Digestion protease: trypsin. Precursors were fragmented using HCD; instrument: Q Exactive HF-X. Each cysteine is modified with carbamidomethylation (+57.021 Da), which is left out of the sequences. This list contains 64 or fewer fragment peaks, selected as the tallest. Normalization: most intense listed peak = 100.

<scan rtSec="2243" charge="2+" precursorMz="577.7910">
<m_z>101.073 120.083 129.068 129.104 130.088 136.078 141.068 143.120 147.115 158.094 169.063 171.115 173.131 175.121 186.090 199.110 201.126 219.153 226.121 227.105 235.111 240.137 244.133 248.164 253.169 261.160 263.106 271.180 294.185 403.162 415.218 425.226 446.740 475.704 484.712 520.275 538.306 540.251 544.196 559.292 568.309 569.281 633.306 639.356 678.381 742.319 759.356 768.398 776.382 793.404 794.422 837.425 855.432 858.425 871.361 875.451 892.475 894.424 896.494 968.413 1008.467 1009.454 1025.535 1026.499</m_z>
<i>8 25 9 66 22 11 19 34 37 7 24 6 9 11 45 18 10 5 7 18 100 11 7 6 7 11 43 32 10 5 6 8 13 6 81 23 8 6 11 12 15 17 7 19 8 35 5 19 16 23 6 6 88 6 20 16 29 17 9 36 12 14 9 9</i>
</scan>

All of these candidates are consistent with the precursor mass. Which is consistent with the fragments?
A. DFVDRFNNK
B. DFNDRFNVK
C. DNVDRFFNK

A

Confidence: 0.99
Peak labels: Imm-F at 120.083, y1-18 at 129.104, y1-17 at 130.088, y1 at 147.115, a2 at 235.111, y2-17 at 244.133, y2 at 261.160, b2 at 263.106, y7^2+ at 446.740, y8^2+ at 520.275, precursor-17^2+ at 569.281, b5 at 633.306, y5 at 678.381, y6-17 at 776.382, y6 at 793.404, y7-17 at 875.451, y7 at 892.475, b7 at 894.424, b8 at 1008.467